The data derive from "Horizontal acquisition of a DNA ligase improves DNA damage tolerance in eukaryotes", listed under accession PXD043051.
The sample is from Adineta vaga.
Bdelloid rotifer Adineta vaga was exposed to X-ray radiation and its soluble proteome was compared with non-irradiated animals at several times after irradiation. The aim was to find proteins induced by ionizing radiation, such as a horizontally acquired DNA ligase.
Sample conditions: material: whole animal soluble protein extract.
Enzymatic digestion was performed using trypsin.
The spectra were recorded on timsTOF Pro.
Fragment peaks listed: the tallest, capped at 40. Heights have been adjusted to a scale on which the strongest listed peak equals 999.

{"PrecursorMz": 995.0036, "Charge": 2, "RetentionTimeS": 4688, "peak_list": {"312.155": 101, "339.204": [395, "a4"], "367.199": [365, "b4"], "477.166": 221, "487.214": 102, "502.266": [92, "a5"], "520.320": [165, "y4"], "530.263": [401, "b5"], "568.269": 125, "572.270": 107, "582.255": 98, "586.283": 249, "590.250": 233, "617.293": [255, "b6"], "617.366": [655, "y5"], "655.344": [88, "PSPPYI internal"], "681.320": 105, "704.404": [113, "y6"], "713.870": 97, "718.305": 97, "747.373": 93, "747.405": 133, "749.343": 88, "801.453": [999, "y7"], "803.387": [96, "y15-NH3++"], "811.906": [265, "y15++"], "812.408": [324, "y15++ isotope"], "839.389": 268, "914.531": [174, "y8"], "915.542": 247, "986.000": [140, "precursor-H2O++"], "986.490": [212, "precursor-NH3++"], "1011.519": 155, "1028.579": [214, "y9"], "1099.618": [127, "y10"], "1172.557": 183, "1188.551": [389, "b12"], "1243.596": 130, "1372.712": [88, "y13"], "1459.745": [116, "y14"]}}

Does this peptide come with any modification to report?
Yes. Modification list: cyclisation to pyroglutamate on the N-terminus.

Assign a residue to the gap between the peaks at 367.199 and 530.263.
Gap 163.064: tyrosine (Y), residue mass 163.063.

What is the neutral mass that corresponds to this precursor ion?
From (m/z − 1.00728) × 2 we get 1987.993 Da.

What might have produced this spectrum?
(-17.03)-QAAIYSGTDANLPSPPYIK
Estimated confidence: very high

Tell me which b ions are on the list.
b4, b5, b6 and b12.

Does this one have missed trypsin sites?
The peptide contains none.

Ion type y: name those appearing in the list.
y4, y5, y6, y7, y8, y9, y10, y13, y14 and y15.

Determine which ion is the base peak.
The peak at m/z 801.453 is the ion y7, which here means the last 7 residues (PSPPYIK), charge 1+.